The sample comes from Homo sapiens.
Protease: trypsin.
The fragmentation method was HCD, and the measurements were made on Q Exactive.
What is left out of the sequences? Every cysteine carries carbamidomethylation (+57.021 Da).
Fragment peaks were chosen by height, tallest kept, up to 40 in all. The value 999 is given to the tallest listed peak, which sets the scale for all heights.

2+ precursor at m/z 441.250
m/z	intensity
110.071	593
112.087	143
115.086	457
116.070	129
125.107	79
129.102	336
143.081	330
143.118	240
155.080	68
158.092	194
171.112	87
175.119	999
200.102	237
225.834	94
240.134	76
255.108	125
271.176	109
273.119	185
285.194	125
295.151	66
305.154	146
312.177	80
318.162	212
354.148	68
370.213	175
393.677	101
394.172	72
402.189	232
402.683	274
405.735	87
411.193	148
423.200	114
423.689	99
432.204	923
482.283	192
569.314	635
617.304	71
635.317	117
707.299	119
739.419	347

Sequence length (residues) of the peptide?
The peptide has 9 residues.

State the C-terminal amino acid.
R, that is, arginine.

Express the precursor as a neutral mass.
The m/z less the proton mass (1.00728), all multiplied by 2, is 880.485 Da.

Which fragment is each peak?
110.071: immonium H | 112.087: immonium R-NH3 | 115.086: a2+ | 143.081: b2+ | 143.118: internal GL-CO | 158.092: y1-NH3+ | 171.112: internal GL | 175.119: y1+ | 200.102: b3+ | 295.151: y2-NH3+ | 312.177: y2+ | 370.213: y7++ | 405.735: y8++ | 482.283: y4+ | 569.314: y5+ | 739.419: y7+

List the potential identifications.
AAGLSGLHR (very high)

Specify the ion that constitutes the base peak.
At m/z 175.119 the ion is y1+, which denotes the last residue (R), charge 1+.

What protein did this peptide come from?
Protein polybromo-1 (PBRM1, Q86U86), residues 937 to 945.

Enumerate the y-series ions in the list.
y1, y2, y4, y5, y7 and y8.

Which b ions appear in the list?
b2 and b3.